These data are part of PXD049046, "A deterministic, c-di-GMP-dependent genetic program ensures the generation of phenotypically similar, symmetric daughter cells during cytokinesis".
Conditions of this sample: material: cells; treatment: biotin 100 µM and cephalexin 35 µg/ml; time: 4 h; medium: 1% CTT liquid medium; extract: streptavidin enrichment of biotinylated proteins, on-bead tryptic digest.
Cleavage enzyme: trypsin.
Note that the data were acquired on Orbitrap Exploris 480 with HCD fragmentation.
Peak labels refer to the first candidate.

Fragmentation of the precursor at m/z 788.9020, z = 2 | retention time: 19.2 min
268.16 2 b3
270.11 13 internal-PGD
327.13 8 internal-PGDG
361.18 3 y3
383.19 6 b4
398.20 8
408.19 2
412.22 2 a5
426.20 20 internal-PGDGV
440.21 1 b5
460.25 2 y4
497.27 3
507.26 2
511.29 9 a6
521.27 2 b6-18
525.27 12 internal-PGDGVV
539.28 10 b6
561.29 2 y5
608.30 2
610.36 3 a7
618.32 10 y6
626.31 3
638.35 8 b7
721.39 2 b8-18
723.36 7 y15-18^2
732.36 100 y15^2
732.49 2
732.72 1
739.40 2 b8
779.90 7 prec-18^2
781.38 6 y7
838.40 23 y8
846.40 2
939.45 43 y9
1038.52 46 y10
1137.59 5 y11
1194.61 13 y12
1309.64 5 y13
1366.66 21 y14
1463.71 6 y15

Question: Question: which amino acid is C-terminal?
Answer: Arginine, symbol R.

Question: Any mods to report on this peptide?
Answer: No modification to report.

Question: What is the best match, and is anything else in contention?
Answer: IPGDGVVTGYGTVEGR
Assignment confidence: high, 99%

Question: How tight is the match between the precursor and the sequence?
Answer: Taking 788.9019 as the calculated m/z, the error equals +0.1 ppm.

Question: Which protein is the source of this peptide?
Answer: Propionyl-CoA carboxylase beta chain (BHS09_05715, A0AAE6FWK9), residues 75 to 90; number of other genes with the same peptide: 1.

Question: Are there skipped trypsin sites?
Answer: None present.